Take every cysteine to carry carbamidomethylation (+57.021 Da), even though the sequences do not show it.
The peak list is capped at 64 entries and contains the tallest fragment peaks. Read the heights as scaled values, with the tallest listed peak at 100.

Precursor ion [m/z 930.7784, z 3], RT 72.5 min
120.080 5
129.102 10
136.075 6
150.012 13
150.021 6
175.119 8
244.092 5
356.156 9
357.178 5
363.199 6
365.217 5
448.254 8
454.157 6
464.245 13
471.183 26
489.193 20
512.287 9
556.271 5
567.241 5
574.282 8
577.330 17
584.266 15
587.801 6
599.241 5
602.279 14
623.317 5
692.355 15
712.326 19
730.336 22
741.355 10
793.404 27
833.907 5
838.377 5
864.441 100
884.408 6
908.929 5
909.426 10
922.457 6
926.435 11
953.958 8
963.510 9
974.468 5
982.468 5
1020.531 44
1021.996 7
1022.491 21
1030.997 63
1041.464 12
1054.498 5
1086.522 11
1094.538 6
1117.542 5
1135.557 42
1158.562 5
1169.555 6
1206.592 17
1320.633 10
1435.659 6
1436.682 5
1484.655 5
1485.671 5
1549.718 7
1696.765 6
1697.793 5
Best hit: SGTQDIQPGPLFNN[Deamidated]NADGVATDITSTR
Confidence in the match: fair, 75%
Other possibilities: SGTQDIQPGPLFN[Deamidated]NNADGVATDITSTR (speculative, 15%); SGTQDIQPGPLFNNN[Deamidated]ADGVATDITSTR (speculative, 5%)
The doubt is over which residue is modified.
Protein match: Zinc finger CCCH-type antiviral protein 1 (ZC3HAV1, Q7Z2W4)
Position in protein: 417-443
Species: Homo sapiens
Ion assignments, assuming the first:
120.080 5 imm. F
129.102 10 unknown
136.075 6 unknown
150.012 13 unknown
150.021 6 unknown
175.119 8 y1
244.092 5 int QD
356.156 9 b4-H2O
357.178 5 int QDI
363.199 6 y3
365.217 5 int PGPL
448.254 8 unknown
454.157 6 unknown
464.245 13 y4
471.183 26 b5-H2O
489.193 20 b5
512.287 9 int PGPLF
556.271 5 unknown
567.241 5 unknown
574.282 8 a6
577.330 17 y5
584.266 15 b6-H2O
587.801 6 unknown
599.241 5 unknown
602.279 14 b6
623.317 5 unknown
692.355 15 y6
712.326 19 b7-H2O
730.336 22 b7
741.355 10 unknown
793.404 27 y7
833.907 5 unknown
838.377 5 unknown
864.441 100 y8
884.408 6 b9
908.929 5 unknown
909.426 10 unknown
922.457 6 unknown
926.435 11 unknown
953.958 8 y18++
963.510 9 y9
974.468 5 unknown
982.468 5 y19++
1020.531 44 y10
1021.996 7 y20-H2O++
1022.491 21 y20-NH3++
1030.997 63 y20++
1041.464 12 unknown
1054.498 5 unknown
1086.522 11 y21-NH3++
1094.538 6 b11
1117.542 5 y11-H2O
1135.557 42 y11
1158.562 5 unknown
1169.555 6 unknown
1206.592 17 y12
1320.633 10 y13
1435.659 6 y14
1436.682 5 unknown
1484.655 5 unknown
1485.671 5 unknown
1549.718 7 y15
1696.765 6 y16
1697.793 5 unknown

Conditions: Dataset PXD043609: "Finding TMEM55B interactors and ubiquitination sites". The sample is from Homo sapiens. Sample conditions: strain: U2OS; material: cells; genotype: overexpression of TMEM55B-GFP; extract: GFP immunoprecipitation, gel bands. The protease here was trypsin. Acquired on Orbitrap Fusion Lumos with HCD.